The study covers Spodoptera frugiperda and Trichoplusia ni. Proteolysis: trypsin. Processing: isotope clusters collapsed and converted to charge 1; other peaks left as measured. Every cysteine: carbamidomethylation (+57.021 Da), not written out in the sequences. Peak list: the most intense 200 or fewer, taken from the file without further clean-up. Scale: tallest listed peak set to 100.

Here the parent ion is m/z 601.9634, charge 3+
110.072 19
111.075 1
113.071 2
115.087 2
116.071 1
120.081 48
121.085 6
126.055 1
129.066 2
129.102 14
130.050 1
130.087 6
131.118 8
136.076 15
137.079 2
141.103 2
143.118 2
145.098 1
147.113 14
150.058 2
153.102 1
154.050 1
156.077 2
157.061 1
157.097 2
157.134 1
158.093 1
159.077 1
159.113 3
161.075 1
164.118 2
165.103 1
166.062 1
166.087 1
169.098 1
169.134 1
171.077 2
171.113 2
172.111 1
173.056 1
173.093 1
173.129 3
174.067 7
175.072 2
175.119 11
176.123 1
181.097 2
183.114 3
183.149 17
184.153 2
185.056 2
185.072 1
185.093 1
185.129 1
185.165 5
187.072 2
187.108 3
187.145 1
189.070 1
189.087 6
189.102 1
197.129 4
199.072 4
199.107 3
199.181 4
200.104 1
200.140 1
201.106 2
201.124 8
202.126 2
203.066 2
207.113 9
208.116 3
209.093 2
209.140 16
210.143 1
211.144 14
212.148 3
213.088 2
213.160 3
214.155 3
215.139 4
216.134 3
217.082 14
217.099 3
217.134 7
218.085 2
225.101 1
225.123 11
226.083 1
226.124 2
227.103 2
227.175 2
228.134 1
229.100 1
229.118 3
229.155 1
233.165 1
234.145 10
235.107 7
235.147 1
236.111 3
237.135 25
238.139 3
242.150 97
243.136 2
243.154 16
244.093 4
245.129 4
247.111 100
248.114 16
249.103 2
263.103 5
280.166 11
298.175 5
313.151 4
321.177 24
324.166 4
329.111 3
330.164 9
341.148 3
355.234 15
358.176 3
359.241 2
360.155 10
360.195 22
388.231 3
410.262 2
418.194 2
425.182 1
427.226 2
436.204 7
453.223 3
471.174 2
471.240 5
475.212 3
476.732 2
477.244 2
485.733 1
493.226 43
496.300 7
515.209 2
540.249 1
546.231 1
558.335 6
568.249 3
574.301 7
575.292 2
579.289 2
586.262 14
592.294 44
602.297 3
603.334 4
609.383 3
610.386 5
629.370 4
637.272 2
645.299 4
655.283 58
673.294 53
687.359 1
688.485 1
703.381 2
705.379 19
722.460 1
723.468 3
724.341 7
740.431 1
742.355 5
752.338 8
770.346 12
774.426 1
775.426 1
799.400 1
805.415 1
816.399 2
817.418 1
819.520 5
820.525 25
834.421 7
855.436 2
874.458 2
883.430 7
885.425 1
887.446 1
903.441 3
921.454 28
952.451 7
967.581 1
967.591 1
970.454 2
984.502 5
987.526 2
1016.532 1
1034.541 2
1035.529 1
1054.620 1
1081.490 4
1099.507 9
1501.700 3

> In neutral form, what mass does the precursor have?
It is 1802.868 Da, since (m/z − 1.00728) × 3 gives that value.

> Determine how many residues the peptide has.
It has 17 residues.

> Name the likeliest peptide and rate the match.
HVSFDSPISEIVGDSSK (99%)

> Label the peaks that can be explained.
147.113 y1, 234.145 y2, 321.177 y3, 436.204 y4, 493.226 y5, 592.294 y6, 705.379 y7, 834.421 y8, 921.454 y9, 1034.541 y10, 237.135 b2, 324.166 b3, 471.240 b4, 586.262 b5, 673.294 b6, 770.346 b7, 883.430 b8, 485.733 b9++, 1099.507 b10, 742.355 b14++, 129.102 y1-H2O, 130.087 y1-NH3, 216.134 y2-H2O, 418.194 y4-H2O, 475.212 y5-H2O, 903.441 y9-H2O, 1016.532 y10-H2O, 453.223 b4-H2O, 568.249 b5-H2O, 655.283 b6-H2O, 752.338 b7-H2O, 952.451 b9-H2O, 476.732 b9-H2O++, 1081.490 b10-H2O, 209.140 a2, 645.299 a6, 855.436 a8, 157.061 int SS-H2O, 157.097 int VG, 159.113 int VS-CO, 169.098 int VS-H2O, 173.056 int GD, 173.129 int IS-CO, 175.072 int SS, 183.114 int IS-H2O, 183.149 int PI-CO, 185.056 int DS-H2O, 185.093 int SP, 185.165 int IV-CO, 187.108 int VS, 189.087 int SE-CO, 199.072 int SE-H2O, 201.124 int IS, 203.066 int DS, 207.113 int SF-CO, 211.144 int PI, 213.160 int IV, 215.139 int EI-CO, 217.082 int SE, 217.099 int SF-H2O, 225.123 int EI-H2O, 235.107 int SF, 243.136 int EI, 263.103 int FD, 280.166 int SPI-H2O, 298.175 int SPI, 330.164 int ISE, 110.072 H immonium, 120.081 F immonium, 111.075 H immonium 13C, 121.085 F immonium 13C, 184.153 int PI-CO 13C, 202.126 int IS 13C, 208.116 int SF-CO 13C, 210.143 a2 13C, 212.148 int PI 13C, 218.085 int SE 13C, 226.124 int EI-H2O 13C, 235.147 y2 13C, 236.111 int SF 13C, 238.139 b2 13C

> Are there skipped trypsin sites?
The peptide contains none.